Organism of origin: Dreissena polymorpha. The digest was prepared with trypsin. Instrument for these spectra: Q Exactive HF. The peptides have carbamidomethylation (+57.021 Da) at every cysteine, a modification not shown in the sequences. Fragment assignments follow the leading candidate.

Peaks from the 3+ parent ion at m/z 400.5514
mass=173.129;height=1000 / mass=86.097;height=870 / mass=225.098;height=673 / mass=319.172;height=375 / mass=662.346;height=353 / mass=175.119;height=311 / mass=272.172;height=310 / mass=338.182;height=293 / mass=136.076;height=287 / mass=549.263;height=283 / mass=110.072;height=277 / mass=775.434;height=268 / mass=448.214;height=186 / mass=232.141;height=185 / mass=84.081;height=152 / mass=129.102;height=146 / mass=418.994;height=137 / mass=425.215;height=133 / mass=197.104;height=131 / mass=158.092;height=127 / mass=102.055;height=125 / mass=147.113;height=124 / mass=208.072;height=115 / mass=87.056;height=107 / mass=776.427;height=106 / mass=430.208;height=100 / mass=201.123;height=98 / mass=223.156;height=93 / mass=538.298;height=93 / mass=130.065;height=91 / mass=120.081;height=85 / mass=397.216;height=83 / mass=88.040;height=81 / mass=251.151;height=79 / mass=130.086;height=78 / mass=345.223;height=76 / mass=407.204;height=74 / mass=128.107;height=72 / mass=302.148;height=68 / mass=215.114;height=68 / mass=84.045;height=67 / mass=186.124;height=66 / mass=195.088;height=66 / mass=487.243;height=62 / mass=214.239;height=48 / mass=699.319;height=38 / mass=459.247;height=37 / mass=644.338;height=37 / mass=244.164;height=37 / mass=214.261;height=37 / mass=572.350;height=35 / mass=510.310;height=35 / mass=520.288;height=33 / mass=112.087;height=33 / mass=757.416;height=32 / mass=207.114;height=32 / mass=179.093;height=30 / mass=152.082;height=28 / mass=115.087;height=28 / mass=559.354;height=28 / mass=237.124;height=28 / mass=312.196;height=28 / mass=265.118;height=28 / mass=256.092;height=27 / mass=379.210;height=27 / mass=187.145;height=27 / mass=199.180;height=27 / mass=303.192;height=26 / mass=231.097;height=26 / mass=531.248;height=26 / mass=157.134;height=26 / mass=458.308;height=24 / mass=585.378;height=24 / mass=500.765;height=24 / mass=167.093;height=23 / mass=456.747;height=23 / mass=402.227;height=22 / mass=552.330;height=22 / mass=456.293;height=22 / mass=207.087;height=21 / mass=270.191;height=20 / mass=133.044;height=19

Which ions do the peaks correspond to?
mz,ion
84.045,Imm-E-H2O
86.097,Imm-L/I
102.055,Imm-E
110.072,Imm-H
112.087,Imm-R-NH3
158.092,y_1-NH3
173.129,a_2
175.119,y_1
197.104,SH-CO internal
201.123,b_2
207.087,SH-H2O internal
215.114,y_2-NH3
223.156,HI-CO internal
225.098,SH internal
231.097,TE internal
232.141,y_2
251.151,HI internal
302.148,y_3-NH3
319.172,y_3
338.182,LSH internal
379.210,y_7-H2O++
397.216,a_4
407.204,b_4-H2O
425.215,b_4
430.208,y_4-H2O
448.214,y_4
456.747,y_8++
520.288,b_5-H2O
531.248,y_5-H2O
538.298,b_5
549.263,y_5
644.338,y_6-H2O
662.346,y_6
757.416,y_7-H2O
775.434,y_7

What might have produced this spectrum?
SLSHILTESGR
Match probability: 99%

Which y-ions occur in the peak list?
y1, y2, y3, y4, y5, y6, y7 and y8.

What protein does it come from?
Uncharacterized protein (DPMN_135581, A0A9D4JBU9), residues 108 to 118 (other genes whose proteins hold it: 2).